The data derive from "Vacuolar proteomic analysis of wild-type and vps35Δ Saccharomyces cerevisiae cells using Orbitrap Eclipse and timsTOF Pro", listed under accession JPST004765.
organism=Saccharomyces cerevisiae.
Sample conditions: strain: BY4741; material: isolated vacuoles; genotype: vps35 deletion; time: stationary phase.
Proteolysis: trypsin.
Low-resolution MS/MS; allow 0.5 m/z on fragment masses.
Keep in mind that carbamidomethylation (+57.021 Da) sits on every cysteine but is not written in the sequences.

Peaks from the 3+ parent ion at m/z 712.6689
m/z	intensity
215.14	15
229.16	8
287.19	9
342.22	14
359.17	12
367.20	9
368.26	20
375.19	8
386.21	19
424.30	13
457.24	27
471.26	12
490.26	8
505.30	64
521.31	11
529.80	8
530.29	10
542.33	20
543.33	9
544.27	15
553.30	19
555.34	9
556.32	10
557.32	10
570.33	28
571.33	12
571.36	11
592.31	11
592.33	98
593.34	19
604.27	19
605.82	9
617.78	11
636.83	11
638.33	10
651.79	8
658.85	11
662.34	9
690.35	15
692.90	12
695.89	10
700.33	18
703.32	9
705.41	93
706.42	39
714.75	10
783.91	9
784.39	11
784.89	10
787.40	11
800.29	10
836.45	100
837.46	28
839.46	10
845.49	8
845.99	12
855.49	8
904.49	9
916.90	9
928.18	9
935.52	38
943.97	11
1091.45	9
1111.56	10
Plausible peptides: {"DVGNAILDGADCVMLSGETAK": "almost certain, 99%"}
Elemental formula: C87H146N24O34S2
Calculated mass: 2134.9875 Da
Bonds covered: 12 of 20
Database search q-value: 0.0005
Protein: Pyruvate kinase 1 (CDC19, P00549)
Measured neutral mass: 2134.985 Da
Termini: one end was not made by the enzyme
Residues whose order the peaks leave open: D1-V2, G3-N4, L7-G9, G17-K21
Peak annotations: y8 = 836.45, y6 = 592.33, y7 = 705.41, y5 = 505.30, y7 isotope = 706.42, y9 = 935.52, b6 = 570.33, b5 = 457.24, a6 = 542.33, b6-17 = 553.30, y6 isotope = 593.34, b4 = 386.21, b2 = 215.14, b6 isotope = 571.33, b11(2+) = 521.31, y15(2+) = 783.91, y11(2+) = 605.82, b9 = 855.49